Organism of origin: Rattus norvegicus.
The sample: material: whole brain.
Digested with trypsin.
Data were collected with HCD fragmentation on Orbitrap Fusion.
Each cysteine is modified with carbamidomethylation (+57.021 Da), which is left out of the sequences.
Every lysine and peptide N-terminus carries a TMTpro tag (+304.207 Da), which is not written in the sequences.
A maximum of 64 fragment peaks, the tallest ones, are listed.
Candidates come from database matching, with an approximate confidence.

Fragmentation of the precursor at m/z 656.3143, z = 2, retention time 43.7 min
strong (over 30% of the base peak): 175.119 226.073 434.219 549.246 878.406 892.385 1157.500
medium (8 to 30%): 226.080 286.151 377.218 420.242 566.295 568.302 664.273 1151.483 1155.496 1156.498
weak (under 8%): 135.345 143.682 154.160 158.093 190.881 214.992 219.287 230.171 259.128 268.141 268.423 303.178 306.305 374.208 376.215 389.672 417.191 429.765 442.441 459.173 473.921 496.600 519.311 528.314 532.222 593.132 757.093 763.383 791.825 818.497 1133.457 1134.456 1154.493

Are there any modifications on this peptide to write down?
Nope.

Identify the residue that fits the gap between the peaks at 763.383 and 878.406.
gap=115.023; residue=aspartate (D); residue mass=115.027

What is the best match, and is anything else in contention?
DVEDDMQR (0.99)

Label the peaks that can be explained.
158.093,y1-NH3+
175.119,y1+
286.151,y2-NH3+
303.178,y2+
417.191,y3-NH3+
420.242,b1+
434.219,y3+
459.173,internal-VEDD
519.311,b2+
532.222,y4-NH3+
549.246,y4+
664.273,y5+
763.383,b4+
878.406,b5+
892.385,y7+

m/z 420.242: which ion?
The signal at m/z 420.242 corresponds to b1+, namely the first residue (D), charge 1+.